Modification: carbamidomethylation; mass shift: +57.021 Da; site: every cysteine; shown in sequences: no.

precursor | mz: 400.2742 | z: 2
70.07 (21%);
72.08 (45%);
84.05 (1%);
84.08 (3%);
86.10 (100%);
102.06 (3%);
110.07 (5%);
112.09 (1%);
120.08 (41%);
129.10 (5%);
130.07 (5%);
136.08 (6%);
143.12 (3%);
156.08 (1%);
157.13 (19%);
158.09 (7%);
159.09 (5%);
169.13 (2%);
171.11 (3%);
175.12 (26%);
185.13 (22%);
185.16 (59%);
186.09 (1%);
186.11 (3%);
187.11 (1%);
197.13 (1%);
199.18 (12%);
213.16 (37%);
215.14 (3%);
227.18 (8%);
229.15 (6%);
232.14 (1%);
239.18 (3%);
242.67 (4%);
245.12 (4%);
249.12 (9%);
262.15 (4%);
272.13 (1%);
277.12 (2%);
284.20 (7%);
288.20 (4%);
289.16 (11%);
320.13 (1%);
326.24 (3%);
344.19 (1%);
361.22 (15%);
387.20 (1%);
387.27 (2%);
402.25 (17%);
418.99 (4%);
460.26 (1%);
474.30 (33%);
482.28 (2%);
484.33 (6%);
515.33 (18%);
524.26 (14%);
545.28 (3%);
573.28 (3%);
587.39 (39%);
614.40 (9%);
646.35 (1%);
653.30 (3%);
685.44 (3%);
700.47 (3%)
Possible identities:
#1 VLILVSR	0.99
Mods: none | Molecular formula: C37H70N10O9 | Mass error: +1.4 ppm | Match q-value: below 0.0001 | Protein match: Formyltetrahydrofolate deformylase (purU, Q0RNC9) | Position in protein: 120-126 | Taxon: Frankia alni | Neutral mass: 798.534 Da
Peak labels:
* 72.08 = Imm-V
* 86.10 = Imm-L/I
* 112.09 = Imm-R-NH3
* 158.09 = y(1)-NH3
* 175.12 = y(1)
* 185.16 = a(2)
* 187.11 = internal VS
* 199.18 = internal LI-CO
* 213.16 = b(2)
* 227.18 = internal LI
* 245.12 = y(2)-NH3
* 262.15 = y(2)
* 326.24 = b(3)
* 344.19 = y(3)-NH3
* 361.22 = y(3)
* 474.30 = y(4)
* 587.39 = y(5)
* 700.47 = y(6)
Further peaks fit a co-eluting peptide: LAVLLGGR (2+), giving b(2) 185.13, y(2) 232.14, b(3) 284.20, y(3) 289.16, y(4) 402.25, y(5) 515.33, y(6) 614.40, y(7) 685.44

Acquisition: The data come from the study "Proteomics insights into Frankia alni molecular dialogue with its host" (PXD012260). The origin of the sample is Frankia alni ACN14a. Sample conditions: strain: ACN14a. The peptides result from digestion with trypsin. Run on Q Exactive.